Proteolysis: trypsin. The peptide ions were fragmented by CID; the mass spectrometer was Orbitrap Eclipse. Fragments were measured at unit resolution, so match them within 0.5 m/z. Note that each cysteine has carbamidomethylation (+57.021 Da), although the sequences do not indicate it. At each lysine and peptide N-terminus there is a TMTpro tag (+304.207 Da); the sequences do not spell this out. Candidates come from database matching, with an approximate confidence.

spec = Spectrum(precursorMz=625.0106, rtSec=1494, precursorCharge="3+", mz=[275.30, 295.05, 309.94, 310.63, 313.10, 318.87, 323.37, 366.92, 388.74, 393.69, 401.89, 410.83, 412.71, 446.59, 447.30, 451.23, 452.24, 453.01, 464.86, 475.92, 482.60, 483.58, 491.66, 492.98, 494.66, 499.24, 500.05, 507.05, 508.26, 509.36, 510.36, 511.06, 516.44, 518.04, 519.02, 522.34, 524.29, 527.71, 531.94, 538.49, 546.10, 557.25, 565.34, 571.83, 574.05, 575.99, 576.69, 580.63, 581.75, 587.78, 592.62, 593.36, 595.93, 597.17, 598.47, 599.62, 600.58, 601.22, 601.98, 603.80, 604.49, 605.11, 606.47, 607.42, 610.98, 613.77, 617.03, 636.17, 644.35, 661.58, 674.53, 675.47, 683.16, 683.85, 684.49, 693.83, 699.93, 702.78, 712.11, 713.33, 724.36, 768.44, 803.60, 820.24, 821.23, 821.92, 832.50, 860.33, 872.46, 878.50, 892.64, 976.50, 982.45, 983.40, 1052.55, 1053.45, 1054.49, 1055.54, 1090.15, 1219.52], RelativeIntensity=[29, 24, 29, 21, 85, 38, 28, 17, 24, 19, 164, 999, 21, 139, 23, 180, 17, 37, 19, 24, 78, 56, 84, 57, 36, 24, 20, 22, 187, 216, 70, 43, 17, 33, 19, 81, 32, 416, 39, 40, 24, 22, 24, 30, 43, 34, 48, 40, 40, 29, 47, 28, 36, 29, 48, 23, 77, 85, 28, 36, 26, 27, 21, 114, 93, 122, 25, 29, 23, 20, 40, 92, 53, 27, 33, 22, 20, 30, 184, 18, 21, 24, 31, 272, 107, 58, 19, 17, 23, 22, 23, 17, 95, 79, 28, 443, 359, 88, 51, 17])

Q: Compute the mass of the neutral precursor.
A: M = (m/z − 1.00728) × 3 = 1872.010 Da.

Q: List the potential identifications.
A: SLSSSSEAPSQGK
Certainty: high

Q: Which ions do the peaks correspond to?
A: y5++ at 410.83, y6++ at 446.59, y1+ at 451.23, y1+ 13C at 452.24, b7++ at 491.66, y2+ at 508.26, b8++ at 527.71, b12++ at 712.11, b7+ at 982.45, b8+ at 1053.45, b8+ 13C at 1054.49

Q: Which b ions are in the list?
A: b7, b8 and b12.

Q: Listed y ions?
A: y1, y2, y5 and y6.

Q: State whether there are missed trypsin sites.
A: Count: 0.

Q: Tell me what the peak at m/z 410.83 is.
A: m/z: 410.83 | Ion: y5++ | Description: the last 5 residues (PSQGK), charge 2+